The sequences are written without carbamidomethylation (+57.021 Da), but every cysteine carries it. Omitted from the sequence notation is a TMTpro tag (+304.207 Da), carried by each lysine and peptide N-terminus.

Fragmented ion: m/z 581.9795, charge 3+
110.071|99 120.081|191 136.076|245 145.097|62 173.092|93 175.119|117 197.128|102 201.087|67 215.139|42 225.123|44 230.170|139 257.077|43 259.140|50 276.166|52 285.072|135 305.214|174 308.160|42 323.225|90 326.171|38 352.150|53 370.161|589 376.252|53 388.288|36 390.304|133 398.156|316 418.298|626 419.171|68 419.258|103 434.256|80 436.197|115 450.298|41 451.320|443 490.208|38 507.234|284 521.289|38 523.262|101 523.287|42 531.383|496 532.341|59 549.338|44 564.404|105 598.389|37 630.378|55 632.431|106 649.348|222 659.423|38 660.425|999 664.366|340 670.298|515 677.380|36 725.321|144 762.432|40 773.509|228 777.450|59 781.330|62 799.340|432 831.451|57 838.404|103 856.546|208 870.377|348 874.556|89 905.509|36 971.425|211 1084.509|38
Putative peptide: LIELTAEYACTR [99%]
PTMs: only the fixed ones; Precursor error: -1.8 ppm; Bond coverage: 11 of 11; Taxon: Mus musculus; Measured neutral mass: 1742.917 Da
Explained peaks: 136.076: immonium Y | 145.097: int. TA-28 | 173.092: int. TA | 175.119: y1 | 197.128: int. LT-18 | 201.087: int. AE | 215.139: int. LT | 259.140: y2-17 | 276.166: y2 | 305.214: cleaved tag | 390.304: a1 | 418.298: b1 | 419.171: y3-17 | 436.197: y3 | 490.208: y4-17 | 507.234: y4 | 531.383: b2 | 632.431: a3 | 660.425: b3 | 670.298: y5 | 773.509: b4 | 781.330: y6-18 | 799.340: y6 | 856.546: b5-18 | 870.377: y7 | 874.556: b5 | 971.425: y8 | 1084.509: y9

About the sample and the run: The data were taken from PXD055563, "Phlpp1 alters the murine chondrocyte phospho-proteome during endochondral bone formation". Organism(s): Mus musculus. The sample: material: chondrocytes; extract: total protein (unenriched); fraction: 08. The enzyme used for digestion was trypsin. Acquired on Orbitrap Fusion Lumos.